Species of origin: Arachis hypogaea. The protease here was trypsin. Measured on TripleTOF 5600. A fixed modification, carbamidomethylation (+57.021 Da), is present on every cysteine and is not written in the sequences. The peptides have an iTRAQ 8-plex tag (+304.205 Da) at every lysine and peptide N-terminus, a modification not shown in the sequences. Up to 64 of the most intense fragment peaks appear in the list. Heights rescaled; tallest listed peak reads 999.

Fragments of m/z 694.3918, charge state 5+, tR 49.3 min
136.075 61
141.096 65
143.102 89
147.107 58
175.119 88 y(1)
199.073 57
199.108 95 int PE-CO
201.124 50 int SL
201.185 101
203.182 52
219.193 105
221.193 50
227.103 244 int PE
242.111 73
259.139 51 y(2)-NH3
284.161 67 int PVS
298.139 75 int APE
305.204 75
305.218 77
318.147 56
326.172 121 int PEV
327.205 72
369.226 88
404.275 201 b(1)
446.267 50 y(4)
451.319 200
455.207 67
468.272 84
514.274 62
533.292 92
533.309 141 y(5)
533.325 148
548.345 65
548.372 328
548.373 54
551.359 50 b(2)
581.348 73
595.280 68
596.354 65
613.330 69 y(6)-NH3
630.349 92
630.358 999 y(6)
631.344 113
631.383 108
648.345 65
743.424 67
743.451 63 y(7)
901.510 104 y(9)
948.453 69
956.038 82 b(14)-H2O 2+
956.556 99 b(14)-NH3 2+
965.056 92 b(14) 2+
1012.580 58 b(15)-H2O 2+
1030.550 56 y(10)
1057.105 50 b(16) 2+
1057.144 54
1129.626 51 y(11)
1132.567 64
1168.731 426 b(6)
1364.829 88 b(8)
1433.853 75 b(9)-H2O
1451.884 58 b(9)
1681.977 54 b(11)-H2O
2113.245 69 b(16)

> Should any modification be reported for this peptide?
The answer is no.

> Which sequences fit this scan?
VFAGGKPVSFTAASLAPEVESAIPSGLTR
Assignment confidence: 0.99

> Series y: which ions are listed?
y1, y4, y5, y6, y7, y9, y10 and y11.